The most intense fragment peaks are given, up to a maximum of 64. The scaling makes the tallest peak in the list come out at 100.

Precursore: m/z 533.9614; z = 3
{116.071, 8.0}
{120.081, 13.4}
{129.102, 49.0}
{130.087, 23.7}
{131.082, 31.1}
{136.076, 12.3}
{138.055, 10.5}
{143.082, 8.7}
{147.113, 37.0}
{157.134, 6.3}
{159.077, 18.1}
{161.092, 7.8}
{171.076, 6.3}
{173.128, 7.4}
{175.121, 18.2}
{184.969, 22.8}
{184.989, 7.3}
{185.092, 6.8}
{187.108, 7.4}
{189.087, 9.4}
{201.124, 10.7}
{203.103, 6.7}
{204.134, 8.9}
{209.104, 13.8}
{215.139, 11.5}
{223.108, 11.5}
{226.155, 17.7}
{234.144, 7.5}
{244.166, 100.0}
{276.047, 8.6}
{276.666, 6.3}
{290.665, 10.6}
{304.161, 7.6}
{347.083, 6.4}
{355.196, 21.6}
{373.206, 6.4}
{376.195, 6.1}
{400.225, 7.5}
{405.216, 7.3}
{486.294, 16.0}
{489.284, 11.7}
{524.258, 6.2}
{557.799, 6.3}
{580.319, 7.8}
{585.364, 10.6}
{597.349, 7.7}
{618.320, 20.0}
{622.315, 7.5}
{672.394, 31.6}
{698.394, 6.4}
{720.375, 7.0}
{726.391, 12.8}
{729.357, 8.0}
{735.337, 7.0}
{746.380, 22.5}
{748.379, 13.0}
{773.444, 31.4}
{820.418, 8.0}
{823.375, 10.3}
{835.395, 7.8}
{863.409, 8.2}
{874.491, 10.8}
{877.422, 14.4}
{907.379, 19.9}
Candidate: KRTPNETTSVLEPK
Reliability: very strong, 99%
Could also be: nothing close
Chemical formula: C68H118N20O24
Theoretical neutral mass: 1598.8628 Da
Precursor mass error: -0.3 ppm
Share of listed intensity explained: 47%
Neutral mass: 1598.862 Da
Order taken from the database: K1-N5
Peak labels: y2 (244.166) | y1-18 (129.102) | y1 (147.113) | y6 (672.394) | y7 (773.444) | y1-17 (130.087) | y3-18 (355.196) | y2-18 (226.155) | y4 (486.294) | b6 (726.391) | y8 (874.491) | y5 (585.364) | b5-17^2 (290.665) | b5-17 (580.319) | b5 (597.349) | y3^2 (187.108) | b7-18^2 (405.216) | y3 (373.206) | a6 (698.394) | b10^2 (557.799)

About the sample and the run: Sample origin: Homo sapiens. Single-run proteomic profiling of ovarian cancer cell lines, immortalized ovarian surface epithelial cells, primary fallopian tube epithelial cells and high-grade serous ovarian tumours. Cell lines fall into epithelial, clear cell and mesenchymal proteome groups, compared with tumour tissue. Proteolysis: trypsin. Spectra were acquired by HCD fragmentation.